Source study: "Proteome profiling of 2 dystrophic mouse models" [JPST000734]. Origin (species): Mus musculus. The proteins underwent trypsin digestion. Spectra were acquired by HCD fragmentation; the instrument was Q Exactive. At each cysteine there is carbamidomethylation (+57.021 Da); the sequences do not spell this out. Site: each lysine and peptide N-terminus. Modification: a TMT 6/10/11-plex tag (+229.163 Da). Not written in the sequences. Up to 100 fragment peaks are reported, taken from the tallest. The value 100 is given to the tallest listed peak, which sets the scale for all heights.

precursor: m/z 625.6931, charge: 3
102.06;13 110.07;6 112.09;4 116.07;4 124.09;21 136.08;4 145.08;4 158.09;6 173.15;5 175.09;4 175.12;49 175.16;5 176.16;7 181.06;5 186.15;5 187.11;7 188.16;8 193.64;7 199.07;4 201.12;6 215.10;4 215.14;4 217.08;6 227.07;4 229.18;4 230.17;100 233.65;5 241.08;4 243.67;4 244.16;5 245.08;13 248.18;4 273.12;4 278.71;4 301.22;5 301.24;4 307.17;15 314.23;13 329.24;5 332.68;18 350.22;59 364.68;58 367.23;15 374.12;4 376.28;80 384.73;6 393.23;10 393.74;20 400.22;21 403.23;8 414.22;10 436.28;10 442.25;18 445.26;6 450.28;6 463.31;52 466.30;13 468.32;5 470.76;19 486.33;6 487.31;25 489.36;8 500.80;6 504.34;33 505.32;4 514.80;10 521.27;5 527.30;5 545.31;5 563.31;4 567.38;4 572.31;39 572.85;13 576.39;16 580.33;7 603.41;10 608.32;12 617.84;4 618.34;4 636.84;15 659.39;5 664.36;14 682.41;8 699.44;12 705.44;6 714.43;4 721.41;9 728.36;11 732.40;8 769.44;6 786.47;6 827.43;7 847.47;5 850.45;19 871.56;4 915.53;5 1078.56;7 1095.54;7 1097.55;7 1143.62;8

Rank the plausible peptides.
RVVDSIEDEVQK (prob. 0.99)

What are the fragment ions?
| m/z | ion |
|---|---|
| 376.28 | y1 |
| 504.34 | y2 |
| 603.41 | y3 |
| 847.47 | y5 |
| 193.64 | b1(2+) |
| 699.44 | b4 |
| 350.22 | b4(2+) |
| 786.47 | b5 |
| 393.74 | b5(2+) |
| 450.28 | b6(2+) |
| 514.80 | b7(2+) |
| 1143.62 | b8 |
| 572.31 | b8(2+) |
| 636.84 | b9(2+) |
| 486.33 | y2-H2O |
| 487.31 | y2-NH3 |
| 244.16 | y2-NH3(2+) |
| 714.43 | y4-H2O |
| 468.32 | b2-NH3 |
| 567.38 | b3-NH3 |
| 682.41 | b4-NH3 |
| 769.44 | b5-NH3 |
| 384.73 | b5-H2O(2+) |
| 563.31 | b8-H2O(2+) |
| 374.12 | internal EDE |
| 102.06 | E immonium |
| 112.09 | R-NH3 immonium |
| 230.17 | intact tag |

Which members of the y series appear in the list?
y1, y2, y3 and y5.

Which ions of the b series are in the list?
b1, b4, b5, b6, b7, b8 and b9.

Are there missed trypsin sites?
Missed after R1; count 1.

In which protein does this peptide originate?
Phenylalanine--tRNA ligase alpha subunit (Farsa, Q8C0C7), residues 127 to 138; number of other genes with the same peptide: 1.